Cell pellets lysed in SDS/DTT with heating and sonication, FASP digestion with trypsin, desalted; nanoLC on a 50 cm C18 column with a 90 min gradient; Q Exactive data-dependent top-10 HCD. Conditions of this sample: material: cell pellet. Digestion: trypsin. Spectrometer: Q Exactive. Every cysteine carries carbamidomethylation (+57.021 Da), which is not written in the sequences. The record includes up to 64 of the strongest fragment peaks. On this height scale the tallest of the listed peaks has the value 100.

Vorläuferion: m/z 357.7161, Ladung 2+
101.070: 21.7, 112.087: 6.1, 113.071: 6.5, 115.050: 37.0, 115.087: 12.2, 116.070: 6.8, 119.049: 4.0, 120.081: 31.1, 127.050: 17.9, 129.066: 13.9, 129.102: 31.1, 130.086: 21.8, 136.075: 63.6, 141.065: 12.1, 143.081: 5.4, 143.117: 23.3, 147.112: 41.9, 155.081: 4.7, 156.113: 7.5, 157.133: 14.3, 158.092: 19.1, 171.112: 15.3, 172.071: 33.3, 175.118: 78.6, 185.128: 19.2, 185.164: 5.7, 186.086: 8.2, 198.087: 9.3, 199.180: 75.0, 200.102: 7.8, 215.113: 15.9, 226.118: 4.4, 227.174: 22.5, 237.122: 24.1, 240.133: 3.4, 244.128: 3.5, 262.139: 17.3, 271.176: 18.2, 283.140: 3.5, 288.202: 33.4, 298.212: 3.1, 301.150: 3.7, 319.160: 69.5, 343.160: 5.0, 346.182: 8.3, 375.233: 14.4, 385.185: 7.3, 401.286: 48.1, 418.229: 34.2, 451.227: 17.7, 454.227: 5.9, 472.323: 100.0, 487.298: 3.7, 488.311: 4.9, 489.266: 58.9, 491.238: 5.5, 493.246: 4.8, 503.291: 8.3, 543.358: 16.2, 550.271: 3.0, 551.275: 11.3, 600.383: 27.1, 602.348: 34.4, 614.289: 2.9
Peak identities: 175.118 (y1 +R), 288.202 (y2 +L), 401.286 (y3 +L), 472.323 (y4 +A), 543.358 (y5 +A), 600.383 (y6 +G), 115.050 (b2 +GG), 172.071 (b3 +G), 158.092 (y1-NH3), 271.176 (y2-NH3), 186.086 (int GGA), 200.102 (int GAA), 112.087 (immonium R-NH3)
Hits:
1) GGGAALLR - very strong
Modifications: none | Molecular formula: C30H55N11O9 | Precursor mass error: -1.1 ppm | Matched intensity: 33% | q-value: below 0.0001 | Precursor neutral mass: 713.418 Da
Probable co-eluting peptide: ILAVGDK/2 at m/z 358.22, with 147.112 (y1), 227.174 (b2), 262.139 (y2), 298.212 (b3), 319.160 (y3), 418.229 (y4), 489.266 (y5), 602.348 (y6)